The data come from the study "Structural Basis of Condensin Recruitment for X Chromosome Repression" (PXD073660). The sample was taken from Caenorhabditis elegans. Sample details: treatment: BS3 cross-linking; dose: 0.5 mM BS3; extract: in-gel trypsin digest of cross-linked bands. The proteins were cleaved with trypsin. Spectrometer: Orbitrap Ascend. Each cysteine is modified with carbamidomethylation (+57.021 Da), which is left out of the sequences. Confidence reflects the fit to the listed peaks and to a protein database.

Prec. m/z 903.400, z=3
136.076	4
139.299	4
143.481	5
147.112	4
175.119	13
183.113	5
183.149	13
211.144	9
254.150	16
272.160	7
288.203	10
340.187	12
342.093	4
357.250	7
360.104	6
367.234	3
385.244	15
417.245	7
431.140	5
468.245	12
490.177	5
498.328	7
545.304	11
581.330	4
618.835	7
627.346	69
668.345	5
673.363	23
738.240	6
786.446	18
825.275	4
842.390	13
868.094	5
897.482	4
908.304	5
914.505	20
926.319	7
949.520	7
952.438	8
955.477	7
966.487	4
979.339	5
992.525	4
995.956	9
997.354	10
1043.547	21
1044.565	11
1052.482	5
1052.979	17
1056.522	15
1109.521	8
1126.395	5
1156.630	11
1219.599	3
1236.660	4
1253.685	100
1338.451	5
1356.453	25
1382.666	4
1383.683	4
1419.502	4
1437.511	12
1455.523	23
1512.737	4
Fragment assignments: y1 +R = 175.119 | y2 +I = 288.203 | y3 +E = 417.245 | y4 +Q = 545.304 | y5 +Q = 673.363 | y6 +I = 786.446 | y7 +Q = 914.505 | y8 +E = 1043.547 | y9 +L = 1156.630 | y10 +P = 1253.685 | y10++ = 627.346 | b6 = 738.240 | b7 +S = 825.275 | b8 +T = 926.319 | b9 +A = 997.354 | b10 +E = 1126.395 | b12 +DD = 1356.453 | b13 +V = 1455.523 | y7-NH3 = 897.482 | y10-NH3 = 1236.660 | y10-NH3++ = 618.835 | b8-H2O = 908.304 | b9-H2O = 979.339 | b12-H2O = 1338.451 | b13-H2O = 1437.511 | int. PL-CO = 183.149 | int. PL = 211.144 | int. PLE = 340.187 | int. EDD-H2O = 342.093 | int. EDD = 360.104 | int. AEDD = 431.140 | int. PLEQ = 468.245 | int. PLEQI = 581.330
Leading candidate: M(diox)WSGEDSTAEDDVPLEQIQQEIR
Reliability: tentative, 60%
Next best: MW(diox)SGEDSTAEDDVPLEQIQQEIR, speculative, 25%
The peaks do not settle the modification site.
Observed mass: 2707.178 Da